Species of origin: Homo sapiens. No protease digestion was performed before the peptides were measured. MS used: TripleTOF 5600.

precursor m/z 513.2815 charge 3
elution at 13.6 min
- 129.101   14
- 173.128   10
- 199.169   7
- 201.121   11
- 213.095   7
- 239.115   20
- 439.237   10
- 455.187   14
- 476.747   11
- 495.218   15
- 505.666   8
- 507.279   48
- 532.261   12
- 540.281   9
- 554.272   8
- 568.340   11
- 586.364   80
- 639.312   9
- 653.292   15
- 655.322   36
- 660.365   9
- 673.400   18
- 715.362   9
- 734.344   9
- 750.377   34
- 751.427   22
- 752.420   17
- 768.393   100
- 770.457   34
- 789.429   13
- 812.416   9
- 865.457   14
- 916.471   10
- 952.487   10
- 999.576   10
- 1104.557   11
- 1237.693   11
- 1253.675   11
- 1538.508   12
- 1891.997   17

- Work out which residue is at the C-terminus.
  Threonine, written T.

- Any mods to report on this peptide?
  None.

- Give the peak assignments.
  173.128 (a2) | 201.121 (b2) | 239.115 (internal-TH) | 439.237 (b4) | 476.747 (b9++) | 507.279 (precursor-H2O+++) | 540.281 (b5) | 568.340 (y5-H2O) | 586.364 (y5) | 655.322 (b6) | 660.365 (y12-H2O++) | 673.400 (y6) | 750.377 (b7-H2O) | 768.393 (b7) | 770.457 (y7) | 865.457 (b8) | 952.487 (b9)

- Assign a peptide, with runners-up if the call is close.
  TVTHTDLPSPLKQT
Match confidence: 0.99